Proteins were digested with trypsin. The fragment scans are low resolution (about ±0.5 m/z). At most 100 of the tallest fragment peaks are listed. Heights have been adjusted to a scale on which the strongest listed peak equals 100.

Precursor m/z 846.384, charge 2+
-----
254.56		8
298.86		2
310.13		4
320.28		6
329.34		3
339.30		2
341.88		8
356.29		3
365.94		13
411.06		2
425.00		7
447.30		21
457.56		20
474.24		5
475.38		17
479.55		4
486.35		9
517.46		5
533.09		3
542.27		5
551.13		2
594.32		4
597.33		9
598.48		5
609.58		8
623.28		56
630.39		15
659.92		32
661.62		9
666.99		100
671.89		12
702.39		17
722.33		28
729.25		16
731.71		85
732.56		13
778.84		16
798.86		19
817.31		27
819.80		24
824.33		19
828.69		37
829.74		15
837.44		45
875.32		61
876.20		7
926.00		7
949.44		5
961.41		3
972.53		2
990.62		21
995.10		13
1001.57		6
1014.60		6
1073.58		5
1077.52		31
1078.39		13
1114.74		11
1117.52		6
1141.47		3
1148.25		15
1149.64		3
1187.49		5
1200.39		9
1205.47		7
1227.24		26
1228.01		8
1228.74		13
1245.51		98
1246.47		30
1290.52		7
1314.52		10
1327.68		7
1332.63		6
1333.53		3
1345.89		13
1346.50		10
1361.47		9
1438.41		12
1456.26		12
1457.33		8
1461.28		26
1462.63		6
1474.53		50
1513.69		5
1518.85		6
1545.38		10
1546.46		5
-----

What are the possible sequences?
TEESPASDE[Methyl]AGEKEAK
Match confidence: high, 90%

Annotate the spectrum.
447.30 [b4], 475.38 [y4], 597.33 [b6-H2O], 623.28 [y12(2+)], 666.99 [y13(2+)], 702.39 [b7], 731.71 [y14(2+)], 817.31 [b8], 837.44 [p-H2O(2+)], 875.32 [y8], 876.20 [y8 isotope], 972.53 [y9-H2O], 990.62 [y9], 1077.52 [y10], 1078.39 [y10 isotope], 1245.51 [y12], 1246.47 [y12 isotope], 1327.68 [b13-H2O], 1332.63 [y13], 1333.53 [y13 isotope], 1474.53 [b14]

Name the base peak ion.
m/z 666.99 is identified as y13(2+), representing the last 13 residues (SPASDEAGEKEAK), charge 2+.

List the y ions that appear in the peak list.
y4, y8, y9, y10, y12, y13 and y14.

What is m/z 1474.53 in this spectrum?
Ion b14 is the peak at m/z 1474.53: the first 14 residues (TEESPASDEAGEKE), charge 1+.

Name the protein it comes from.
Non-histone chromosomal protein HMG-14 (HMGN1, P05114), residues 83 to 98.